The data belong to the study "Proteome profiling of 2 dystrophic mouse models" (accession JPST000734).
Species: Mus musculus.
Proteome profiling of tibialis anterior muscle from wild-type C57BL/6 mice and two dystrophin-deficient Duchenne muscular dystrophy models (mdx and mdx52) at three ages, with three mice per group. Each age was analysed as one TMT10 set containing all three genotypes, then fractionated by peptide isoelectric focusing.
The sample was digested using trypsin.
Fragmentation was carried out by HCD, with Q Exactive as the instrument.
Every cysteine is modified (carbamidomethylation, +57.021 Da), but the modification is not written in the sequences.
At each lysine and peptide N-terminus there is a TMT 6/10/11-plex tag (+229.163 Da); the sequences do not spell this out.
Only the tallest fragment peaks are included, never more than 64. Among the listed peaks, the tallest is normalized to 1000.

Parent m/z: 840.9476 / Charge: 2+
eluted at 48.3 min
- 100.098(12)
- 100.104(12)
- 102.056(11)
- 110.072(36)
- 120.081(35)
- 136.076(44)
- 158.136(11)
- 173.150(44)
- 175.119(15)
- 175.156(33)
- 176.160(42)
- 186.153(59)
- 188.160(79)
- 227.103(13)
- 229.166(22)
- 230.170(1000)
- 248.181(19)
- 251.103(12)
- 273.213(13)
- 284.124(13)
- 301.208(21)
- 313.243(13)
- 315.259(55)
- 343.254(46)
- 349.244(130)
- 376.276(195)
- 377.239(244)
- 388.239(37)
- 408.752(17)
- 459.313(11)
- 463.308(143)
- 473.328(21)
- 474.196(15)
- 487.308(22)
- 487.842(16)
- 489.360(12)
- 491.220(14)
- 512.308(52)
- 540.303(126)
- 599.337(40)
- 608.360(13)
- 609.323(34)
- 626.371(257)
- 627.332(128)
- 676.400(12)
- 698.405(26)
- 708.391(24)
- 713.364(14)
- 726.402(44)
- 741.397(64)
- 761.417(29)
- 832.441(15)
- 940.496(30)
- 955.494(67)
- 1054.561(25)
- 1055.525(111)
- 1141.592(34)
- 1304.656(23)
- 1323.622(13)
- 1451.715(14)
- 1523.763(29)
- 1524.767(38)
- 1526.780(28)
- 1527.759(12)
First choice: FYSVN(+0.98)VDYSK
Estimated confidence: 0.90
PTMs: deamidation on N5
Calculated mass: 1679.8812 Da
Mass error: -0.3 ppm
Explained intensity: 76%
Cleavages seen: 8 of 9
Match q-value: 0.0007
Source protein: Cytochrome c oxidase subunit NDUFA4 (Ndufa4, Q62425)
Residues whose order the peaks leave open: N5-V6
Peak annotations: y1 (376.276), y2 (463.308), y3 (626.371), y4 (741.397), y6 (955.494), y7 (1054.561), y8 (1141.592), y9 (1304.656), b1 (377.239), b2 (540.303), b3 (627.332), b4 (726.402), b6 (940.496), b7 (1055.525), y3-H2O (608.360), b3-H2O (609.323), b4-H2O (708.391), a1 (349.244), a2 (512.308), a3 (599.337), a4 (698.405), parent-NH3++ (832.441), int(YS) (251.103), imm(F) (120.081), imm(Y) (136.076), cleaved tag (230.170)